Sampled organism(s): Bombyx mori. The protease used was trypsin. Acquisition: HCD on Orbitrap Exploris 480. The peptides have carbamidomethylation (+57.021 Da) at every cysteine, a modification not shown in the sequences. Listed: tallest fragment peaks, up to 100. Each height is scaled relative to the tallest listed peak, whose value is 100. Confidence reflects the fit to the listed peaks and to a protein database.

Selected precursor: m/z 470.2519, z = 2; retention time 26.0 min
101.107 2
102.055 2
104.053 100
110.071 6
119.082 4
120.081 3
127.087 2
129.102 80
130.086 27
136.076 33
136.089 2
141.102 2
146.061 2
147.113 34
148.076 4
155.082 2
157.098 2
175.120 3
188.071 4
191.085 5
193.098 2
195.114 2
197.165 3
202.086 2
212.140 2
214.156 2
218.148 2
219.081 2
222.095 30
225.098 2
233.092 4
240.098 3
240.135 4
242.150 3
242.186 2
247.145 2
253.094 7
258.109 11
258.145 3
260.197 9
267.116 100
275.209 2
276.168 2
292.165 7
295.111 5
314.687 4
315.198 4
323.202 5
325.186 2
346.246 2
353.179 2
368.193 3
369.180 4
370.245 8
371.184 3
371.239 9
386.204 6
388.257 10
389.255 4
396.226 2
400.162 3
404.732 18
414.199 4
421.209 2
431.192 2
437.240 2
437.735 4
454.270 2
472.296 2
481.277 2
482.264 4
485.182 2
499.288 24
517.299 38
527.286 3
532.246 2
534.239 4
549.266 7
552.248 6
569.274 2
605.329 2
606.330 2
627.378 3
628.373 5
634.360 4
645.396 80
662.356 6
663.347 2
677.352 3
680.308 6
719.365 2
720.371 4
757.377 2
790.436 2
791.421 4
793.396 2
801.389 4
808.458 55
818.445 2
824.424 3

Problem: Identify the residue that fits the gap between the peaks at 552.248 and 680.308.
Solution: The step is 128.060; glutamine (Q) has residue mass 128.059 and matches it.

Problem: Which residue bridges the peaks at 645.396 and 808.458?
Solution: The gap amounts to 163.062; the matching residue is tyrosine (Y) at residue mass 163.063.

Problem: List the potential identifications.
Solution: MYKEQIK (confidence 99%)

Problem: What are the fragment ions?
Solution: immonium K (101.107), immonium E (102.055), immonium M (104.053), y1-H2O (129.102), y1-NH3 (130.086), immonium Y (136.076), y1 (147.113), int QI-CO (214.156), int EQ-H2O (240.098), int KE-H2O (240.135), int QI (242.150), y2-H2O (242.186), int EQ (258.109), int KE (258.145), y2 (260.197), a2 (267.116), int YK (292.165), b2 (295.111), y5-NH3(2+) (314.687), y5(2+) (323.202), int KEQ-H2O (368.193), y3-H2O (370.245), int KEQ (386.204), y3 (388.257), y6(2+) (404.732), int YKE (421.209), y4-H2O (499.288), y4 (517.299), b4-H2O (534.239), int YKEQ (549.266), b4 (552.248), y5-H2O (627.378), y5-NH3 (628.373), y5 (645.396), b5 (680.308), b6 (793.396), y6 (808.458)

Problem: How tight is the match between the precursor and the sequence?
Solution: Error -0.3 ppm vs. calculated m/z 470.2520.

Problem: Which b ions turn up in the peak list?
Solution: b2, b4, b5 and b6.

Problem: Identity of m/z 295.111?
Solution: The ion b2 gives the peak at m/z 295.111; it corresponds to the first 2 residues (MY), charge 1+.